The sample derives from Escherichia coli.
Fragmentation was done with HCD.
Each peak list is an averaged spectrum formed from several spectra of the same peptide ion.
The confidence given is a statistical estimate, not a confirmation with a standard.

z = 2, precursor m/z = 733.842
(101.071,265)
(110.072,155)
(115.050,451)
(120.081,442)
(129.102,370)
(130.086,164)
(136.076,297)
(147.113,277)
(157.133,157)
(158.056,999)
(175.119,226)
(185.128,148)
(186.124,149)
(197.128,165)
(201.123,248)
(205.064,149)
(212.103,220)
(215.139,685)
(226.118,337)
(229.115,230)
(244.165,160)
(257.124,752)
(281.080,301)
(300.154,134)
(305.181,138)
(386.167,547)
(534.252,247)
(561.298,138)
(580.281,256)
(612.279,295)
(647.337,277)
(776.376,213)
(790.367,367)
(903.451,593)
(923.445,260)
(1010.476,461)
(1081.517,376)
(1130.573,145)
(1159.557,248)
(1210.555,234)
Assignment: (carb)-NVEASFELNDASK
ID confidence: 99%
Other candidates: none close
Elemental formula: C61H95N17O25; Theoretical neutral mass: 1465.6685 Da; Protein match: Nucleotide-binding protein YajQ (yajQ, P0A8E7); Residues: 34-46; Organism: Escherichia coli
Labelled peaks:
- immonium F, 120.081
- y1-H2O, 129.102
- y1-NH3, 130.086
- y1, 147.113
- b1, 158.056
- int VE-CO, 201.123
- int VE, 229.115
- b2, 257.124
- int VEA, 300.154
- y3, 305.181
- b3, 386.167
- y5, 534.252
- y6, 647.337
- y7, 776.376
- y8, 923.445
- y9, 1010.476
- y10, 1081.517
- y11, 1210.555